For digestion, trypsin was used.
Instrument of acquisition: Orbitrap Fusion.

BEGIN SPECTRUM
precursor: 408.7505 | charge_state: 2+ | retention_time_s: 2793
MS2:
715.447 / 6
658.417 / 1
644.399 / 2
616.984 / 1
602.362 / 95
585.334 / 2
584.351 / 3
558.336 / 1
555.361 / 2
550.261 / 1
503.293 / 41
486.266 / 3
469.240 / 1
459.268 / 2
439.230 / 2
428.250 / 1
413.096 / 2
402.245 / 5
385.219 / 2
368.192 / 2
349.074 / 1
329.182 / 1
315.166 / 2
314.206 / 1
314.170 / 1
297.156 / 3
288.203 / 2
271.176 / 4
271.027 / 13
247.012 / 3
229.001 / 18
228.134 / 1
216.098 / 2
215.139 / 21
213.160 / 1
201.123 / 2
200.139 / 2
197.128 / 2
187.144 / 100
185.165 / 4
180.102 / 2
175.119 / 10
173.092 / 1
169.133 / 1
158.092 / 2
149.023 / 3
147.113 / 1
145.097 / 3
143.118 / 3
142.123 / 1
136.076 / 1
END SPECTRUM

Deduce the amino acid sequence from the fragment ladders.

The precursor appears at m/z 408.7505 with charge 2+; its neutral mass is 815.486 Da.

y ladder (C-terminus first), start = water + proton (19.018):
y1 175.119: +156.101 = R
y2 288.203: +113.084 = L/I
y3 402.245: +114.042 = N
y5 602.362: +200.117 = possibly L/I + S, or T + V (order not shown)
y6 715.447: +113.085 = L/I
MH+ minus the last y ion: 101.05 = T

These singly charged ions give only part of the sequence: TL(200.117 Da)NLR. Any L could be I.

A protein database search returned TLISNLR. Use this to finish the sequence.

- IS: calculated 200.116, observed 200.117
Its calculated mass is 815.487 Da, and the precursor gives 815.486.

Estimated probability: 0.98
Marked peaks: 187.144 is a2, 602.362 is y5, 215.139 is b2, 175.119 is y1, 715.447 is y6, 402.245 is y3, 271.176 is y2-NH3, 584.351 is y5-H2O, 297.156 is int. ISN-H2O, 200.139 is int. NL-CO, 385.219 is y3-NH3, 585.334 is y5-NH3, 315.166 is int. ISN, 201.123 is int. IS, 197.128 is b2-H2O, 158.092 is y1-NH3, 288.203 is y2, 428.250 is int. LISN, 314.206 is int. LIS, 228.134 is int. NL